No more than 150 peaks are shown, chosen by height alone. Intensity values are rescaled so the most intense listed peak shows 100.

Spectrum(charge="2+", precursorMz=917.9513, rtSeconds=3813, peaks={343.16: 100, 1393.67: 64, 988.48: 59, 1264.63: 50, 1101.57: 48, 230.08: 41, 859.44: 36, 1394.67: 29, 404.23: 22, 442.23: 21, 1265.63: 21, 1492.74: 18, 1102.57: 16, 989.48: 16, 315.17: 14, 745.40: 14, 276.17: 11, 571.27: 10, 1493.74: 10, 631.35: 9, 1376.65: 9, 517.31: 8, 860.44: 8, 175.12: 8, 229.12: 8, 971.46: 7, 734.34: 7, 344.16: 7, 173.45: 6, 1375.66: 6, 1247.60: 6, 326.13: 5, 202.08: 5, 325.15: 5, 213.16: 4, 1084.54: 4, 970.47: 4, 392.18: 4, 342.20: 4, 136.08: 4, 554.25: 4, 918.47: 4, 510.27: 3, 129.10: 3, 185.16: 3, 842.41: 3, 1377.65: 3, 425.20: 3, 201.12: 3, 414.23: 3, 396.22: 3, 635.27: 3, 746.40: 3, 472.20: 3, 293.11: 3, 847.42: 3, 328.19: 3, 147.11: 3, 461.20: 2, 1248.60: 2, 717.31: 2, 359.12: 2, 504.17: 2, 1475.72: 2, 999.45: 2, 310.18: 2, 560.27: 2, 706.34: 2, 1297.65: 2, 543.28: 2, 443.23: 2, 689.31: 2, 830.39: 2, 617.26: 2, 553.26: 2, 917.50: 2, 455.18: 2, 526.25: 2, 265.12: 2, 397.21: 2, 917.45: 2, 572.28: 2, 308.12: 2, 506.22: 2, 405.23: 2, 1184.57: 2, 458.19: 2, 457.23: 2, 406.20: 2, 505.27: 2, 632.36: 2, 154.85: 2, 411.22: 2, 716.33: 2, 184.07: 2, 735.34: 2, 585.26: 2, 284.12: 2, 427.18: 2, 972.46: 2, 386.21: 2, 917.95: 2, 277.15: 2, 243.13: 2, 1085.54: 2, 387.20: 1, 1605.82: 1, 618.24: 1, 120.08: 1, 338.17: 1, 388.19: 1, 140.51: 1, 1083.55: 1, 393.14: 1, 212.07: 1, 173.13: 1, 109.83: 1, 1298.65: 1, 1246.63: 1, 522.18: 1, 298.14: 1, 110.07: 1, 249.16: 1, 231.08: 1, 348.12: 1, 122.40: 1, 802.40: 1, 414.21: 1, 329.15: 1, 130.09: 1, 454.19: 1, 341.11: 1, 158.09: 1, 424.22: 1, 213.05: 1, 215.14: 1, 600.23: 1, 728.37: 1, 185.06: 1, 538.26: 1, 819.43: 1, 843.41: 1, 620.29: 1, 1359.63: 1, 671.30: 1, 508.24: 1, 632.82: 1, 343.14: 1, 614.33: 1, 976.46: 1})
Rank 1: NDLVEYLENNNIQTR
Est. probability: 0.99
Next best: none found
Modifications: none | Molecular formula: C77H123N23O29 | Mass error: +1.3 ppm | Share of listed intensity explained: 89% | Bonds covered: 13 of 14 | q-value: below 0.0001 | Source protein: Lipopolysaccharide biosynthesis protein RfbH (rfbH, A0AA86AQ94) | Neutral mass: 1833.888 Da | Order taken from the database: N1-D2
Labelled peaks:
136.08  immonium Y
158.09  y1-17
175.12  y1
185.16  int. LV-28
201.12  int. DL-28
202.08  a2
212.07  b2-18
213.05  b2-17
213.16  int. LV
215.14  int. LE-28
229.12  int. DL
230.08  b2
231.08  b2+i
243.13  int. LE
249.16  int. YL-28
265.12  int. EY-28
276.17  y2
277.15  int. YL
293.11  int. EY
315.17  a3
325.15  b3-18
326.13  b3-17
328.19  int. DLV
342.20  int. LVE
343.14  int. NNN
343.16  b3
344.16  b3+i
386.21  y3-18
387.20  y3-17
388.19  int. EYL-18
392.18  int. VEY
404.23  y3
405.23  y3+i
406.20  int. EYL
414.23  a4
424.22  b4-18
425.20  b4-17
442.23  b4
443.23  b4+i
457.23  int. DLVE
505.27  int. LVEY
517.31  y4
543.28  a5
553.26  b5-18
554.25  b5-17
571.27  b5
572.28  b5+i
614.33  y5-17
631.35  y5
632.36  y5+i
632.82  y10(2+)
706.34  a6
716.33  b6-18
717.31  b6-17
728.37  y6-17
734.34  b6
735.34  b6+i
745.40  y6
746.40  y6+i
819.43  a7
830.39  b7-17
842.41  y7-17
843.41  y7-17+i
847.42  b7
859.44  y7
860.44  y7+i
917.95  precursor(2+)
970.47  y8-18
971.46  y8-17
972.46  y8-17+i
976.46  b8
988.48  y8
989.48  y8+i
1083.55  y9-18
1084.54  y9-17
1085.54  y9-17+i
1101.57  y9
1102.57  y9+i
1246.63  y10-18
1247.60  y10-17
1248.60  y10-17+i
1264.63  y10
1265.63  y10+i
1375.66  y11-18
1376.65  y11-17
1377.65  y11-17+i
1393.67  y11
1394.67  y11+i
1475.72  y12-17
1492.74  y12
1493.74  y12+i
1605.82  y13

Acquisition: The study's record names Sulfurospirillum multivorans and Sulfurospirillum cavolei NBRC 109482. The sample: material: cells; extract: crude extract, short SDS gel cleanup. The sample was digested using trypsin. Acquisition details: instrument Orbitrap Fusion, fragmentation HCD.